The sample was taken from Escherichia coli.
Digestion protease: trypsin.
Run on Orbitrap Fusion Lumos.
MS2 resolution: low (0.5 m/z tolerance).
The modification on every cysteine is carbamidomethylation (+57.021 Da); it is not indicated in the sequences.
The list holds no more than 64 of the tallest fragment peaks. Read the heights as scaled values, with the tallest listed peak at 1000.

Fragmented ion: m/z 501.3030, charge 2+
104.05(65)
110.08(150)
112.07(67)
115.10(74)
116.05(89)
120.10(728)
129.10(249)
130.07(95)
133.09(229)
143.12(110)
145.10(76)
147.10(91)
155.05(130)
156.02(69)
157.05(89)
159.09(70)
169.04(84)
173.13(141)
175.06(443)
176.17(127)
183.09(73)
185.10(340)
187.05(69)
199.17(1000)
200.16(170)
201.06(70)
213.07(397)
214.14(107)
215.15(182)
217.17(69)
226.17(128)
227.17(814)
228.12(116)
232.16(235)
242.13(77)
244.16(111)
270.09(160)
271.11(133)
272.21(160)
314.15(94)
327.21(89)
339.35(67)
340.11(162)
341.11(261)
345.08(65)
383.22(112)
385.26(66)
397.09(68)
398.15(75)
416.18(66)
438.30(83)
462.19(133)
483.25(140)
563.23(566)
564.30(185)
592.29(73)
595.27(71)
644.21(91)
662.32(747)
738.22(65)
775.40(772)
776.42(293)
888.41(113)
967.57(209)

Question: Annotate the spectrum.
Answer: 175.06 = y1 +R | 232.16 = y2 +G | 462.19 = y4 +TE | 563.23 = y5 +T | 662.32 = y6 +V | 775.40 = y7 +L | 888.41 = y8 +L | 227.17 = b2 +LL | 340.11 = b3 +L | 157.05 = y1-H2O | 215.15 = y2-NH3 | 199.17 = a2 | 564.30 = y5+i | 776.42 = y7+i

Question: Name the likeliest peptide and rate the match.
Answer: {"LLLVTTEGR": 0.99}

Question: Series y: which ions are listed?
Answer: y1, y2, y4, y5, y6, y7 and y8.

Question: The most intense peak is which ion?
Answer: The ion a2 gives the peak at m/z 199.17; it corresponds to the first 2 residues (LL), charge 1+, minus CO.

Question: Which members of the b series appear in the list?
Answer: b2 and b3.